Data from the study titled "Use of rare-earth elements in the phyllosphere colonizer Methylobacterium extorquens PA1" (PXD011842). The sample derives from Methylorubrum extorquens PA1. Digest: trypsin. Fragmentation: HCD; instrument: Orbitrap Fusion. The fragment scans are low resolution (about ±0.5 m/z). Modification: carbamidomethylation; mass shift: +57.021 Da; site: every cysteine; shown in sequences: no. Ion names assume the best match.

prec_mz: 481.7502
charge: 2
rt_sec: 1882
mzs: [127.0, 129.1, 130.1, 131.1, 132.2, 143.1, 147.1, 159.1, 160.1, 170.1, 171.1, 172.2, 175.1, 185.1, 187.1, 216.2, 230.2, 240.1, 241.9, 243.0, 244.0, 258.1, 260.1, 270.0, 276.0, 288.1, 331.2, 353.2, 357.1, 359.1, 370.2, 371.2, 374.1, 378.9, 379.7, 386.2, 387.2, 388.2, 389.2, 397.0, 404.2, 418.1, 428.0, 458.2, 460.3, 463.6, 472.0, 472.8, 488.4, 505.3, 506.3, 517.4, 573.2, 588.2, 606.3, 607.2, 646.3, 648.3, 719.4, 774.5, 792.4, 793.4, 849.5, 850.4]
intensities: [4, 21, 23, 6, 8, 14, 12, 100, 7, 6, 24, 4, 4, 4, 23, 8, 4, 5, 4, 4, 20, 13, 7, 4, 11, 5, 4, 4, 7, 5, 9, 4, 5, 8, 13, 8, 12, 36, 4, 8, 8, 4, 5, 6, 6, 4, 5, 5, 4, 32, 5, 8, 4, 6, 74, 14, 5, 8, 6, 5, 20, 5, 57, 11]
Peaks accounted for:
y1-18: 129.1
y1-17: 130.1
a2: 143.1
y1: 147.1
immonium W: 159.1
b2: 171.1
y2-18: 258.1
y2: 276.0
b3: 357.1
y3-18: 386.2
y3-17: 387.2
y6^2: 397.0
y3: 404.2
b4: 458.2
y4: 505.3
y4 M+1: 506.3
y5-18: 588.2
y5: 606.3
y5 M+1: 607.2
y6-18: 774.5
y6: 792.4
y6 M+1: 793.4
y7: 849.5
y7 M+1: 850.4
Rank 1: LGWTTQEK
Confidence in the match: very strong
Modifications: none
Chemical formula: C43H67N11O14
Theoretical neutral mass: 961.4869 Da
Precursor error: -1.1 ppm
Intensity explained: 64%
Backbone bonds with an ion: 7 of 7
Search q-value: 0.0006
Observed mass: 961.486 Da